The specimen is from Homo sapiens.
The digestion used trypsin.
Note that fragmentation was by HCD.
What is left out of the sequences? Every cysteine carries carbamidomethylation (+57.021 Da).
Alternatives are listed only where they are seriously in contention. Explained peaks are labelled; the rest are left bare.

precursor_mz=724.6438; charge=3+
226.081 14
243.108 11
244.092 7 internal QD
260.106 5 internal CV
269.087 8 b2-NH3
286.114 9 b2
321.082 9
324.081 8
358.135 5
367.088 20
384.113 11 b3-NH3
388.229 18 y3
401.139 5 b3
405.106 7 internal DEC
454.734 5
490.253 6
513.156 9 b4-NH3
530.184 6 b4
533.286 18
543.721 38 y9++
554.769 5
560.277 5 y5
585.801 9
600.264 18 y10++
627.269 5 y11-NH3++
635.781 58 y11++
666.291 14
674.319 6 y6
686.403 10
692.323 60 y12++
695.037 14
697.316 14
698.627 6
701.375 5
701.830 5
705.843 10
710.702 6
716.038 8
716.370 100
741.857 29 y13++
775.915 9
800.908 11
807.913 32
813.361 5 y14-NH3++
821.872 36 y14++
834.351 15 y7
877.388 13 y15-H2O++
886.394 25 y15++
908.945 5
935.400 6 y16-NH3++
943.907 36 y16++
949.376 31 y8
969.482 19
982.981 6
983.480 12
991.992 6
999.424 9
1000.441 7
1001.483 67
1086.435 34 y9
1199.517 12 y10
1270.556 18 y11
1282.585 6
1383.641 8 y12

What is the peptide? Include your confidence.
[+43.0058]-NQDECVIALHDCNGDVNR
Assignment confidence: 0.99